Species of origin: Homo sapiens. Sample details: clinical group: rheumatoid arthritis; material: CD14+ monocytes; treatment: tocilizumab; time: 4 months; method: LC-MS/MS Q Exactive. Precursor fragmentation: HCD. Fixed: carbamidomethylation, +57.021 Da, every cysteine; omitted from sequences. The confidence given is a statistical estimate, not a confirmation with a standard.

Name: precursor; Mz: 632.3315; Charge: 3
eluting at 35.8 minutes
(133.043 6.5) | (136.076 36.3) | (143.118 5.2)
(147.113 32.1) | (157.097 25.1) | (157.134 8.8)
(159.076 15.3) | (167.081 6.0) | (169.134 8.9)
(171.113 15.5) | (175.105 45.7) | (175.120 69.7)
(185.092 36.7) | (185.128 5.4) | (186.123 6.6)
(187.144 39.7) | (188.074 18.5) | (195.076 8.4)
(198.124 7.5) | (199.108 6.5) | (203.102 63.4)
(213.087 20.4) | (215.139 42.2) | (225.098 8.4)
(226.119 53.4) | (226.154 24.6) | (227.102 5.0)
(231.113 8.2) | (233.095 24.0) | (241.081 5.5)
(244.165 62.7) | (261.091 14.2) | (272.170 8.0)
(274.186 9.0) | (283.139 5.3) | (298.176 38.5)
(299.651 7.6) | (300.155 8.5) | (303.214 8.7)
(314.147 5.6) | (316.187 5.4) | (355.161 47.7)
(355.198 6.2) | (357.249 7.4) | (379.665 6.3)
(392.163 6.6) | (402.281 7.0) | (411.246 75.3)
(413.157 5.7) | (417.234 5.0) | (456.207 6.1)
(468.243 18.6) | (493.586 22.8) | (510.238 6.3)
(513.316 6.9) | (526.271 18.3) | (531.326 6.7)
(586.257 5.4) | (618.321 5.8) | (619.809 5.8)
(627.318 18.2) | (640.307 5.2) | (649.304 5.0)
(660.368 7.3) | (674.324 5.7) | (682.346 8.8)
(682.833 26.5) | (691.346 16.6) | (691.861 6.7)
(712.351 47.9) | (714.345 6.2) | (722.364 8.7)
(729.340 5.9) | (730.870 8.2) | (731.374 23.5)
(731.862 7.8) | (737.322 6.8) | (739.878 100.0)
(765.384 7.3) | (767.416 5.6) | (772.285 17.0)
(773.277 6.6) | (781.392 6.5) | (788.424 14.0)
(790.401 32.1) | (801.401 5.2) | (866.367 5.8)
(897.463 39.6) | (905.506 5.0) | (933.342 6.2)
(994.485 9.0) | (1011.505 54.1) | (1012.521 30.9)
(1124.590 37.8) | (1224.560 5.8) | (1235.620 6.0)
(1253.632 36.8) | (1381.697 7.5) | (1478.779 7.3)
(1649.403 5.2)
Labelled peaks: 175.120 y1 +R; 274.186 y2 +V; 411.246 y3 +H; 526.271 y4 +D; 712.351 y5 +W; 897.463 y7 +GK; 1011.505 y8 +N; 1124.590 y9 +I; 1253.632 y10 +E; 627.318 y10++; 1381.697 y11 +Q; 691.346 y11++; 739.878 y12++ +P; 790.401 y13++ +T; 203.102 b2 +TT; 316.187 b3 +I; 417.234 b4 +T; 994.485 y8-NH3; 1235.620 y10-H2O; 618.321 y10-H2O++; 682.346 y11-H2O++; 682.833 y11-NH3++; 730.870 y12-H2O++; 731.374 y12-NH3++; 781.392 y13-H2O++; 185.092 b2-H2O; 298.176 b3-H2O; 175.105 a2; 171.113 internal-TP-CO; 186.123 internal-GK; 187.144 internal-TI-CO; 198.124 internal-PQ-CO; 199.108 internal-TP; 215.139 internal-TI; 226.119 internal-PQ; 355.161 internal-PQE; 456.207 internal-TPQE; 468.243 internal-PQEI
Possible sequences:
- TTITPQEINGKWDHVR: very high
Modifications: none
Mass error: +1.6 ppm
Species: Homo sapiens
Precursor neutral mass: 1893.973 Da